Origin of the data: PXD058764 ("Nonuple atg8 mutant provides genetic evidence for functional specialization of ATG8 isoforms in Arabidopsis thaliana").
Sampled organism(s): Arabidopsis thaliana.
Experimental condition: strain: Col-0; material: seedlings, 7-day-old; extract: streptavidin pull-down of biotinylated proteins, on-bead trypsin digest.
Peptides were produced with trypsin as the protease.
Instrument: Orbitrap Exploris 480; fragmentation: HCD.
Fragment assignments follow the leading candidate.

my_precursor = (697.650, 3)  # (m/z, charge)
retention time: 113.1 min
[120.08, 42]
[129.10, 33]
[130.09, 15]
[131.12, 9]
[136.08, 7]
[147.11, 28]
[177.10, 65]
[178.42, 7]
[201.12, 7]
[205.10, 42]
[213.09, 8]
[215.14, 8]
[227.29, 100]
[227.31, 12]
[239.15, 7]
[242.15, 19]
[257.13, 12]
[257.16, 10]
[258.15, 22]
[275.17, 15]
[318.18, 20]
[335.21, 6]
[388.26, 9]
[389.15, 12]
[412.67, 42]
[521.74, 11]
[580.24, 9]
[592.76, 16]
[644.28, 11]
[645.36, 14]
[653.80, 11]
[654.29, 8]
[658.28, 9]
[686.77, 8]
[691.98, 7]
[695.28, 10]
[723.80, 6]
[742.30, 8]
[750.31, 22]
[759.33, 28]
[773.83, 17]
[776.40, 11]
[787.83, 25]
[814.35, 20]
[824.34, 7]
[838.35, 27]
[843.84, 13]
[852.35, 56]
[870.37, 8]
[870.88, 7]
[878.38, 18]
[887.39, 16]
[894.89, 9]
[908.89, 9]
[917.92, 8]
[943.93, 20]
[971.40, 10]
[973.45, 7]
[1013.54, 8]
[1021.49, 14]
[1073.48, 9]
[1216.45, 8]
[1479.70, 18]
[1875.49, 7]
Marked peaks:
ion	m/z
y1 +K	147.11
y2 +Q	275.17
y3 +I	388.26
y5 +QE	645.36
y6 +M	776.40
y8 +NM	1021.49
y12++	759.33
y14++ +QQ	887.39
y15++ +L	943.93
b2 +GF	205.10
b3 +L	318.18
b7	824.34
b8 +F	971.40
y1-H2O	129.10
y1-NH3	130.09
y2-H2O	257.16
y2-NH3	258.15
y13-H2O++	814.35
y14-H2O++	878.38
a2	177.10
p-NH3+++	691.98
int(LQ)	242.15
int(QQ)	257.13
int(MQE)	389.15
immonium F	120.08
Ranked matches: {"GFLQQPDFVNMMQEIQK + a calcium ion in place of two protons (+37.947 Da) (site open)": "strong"}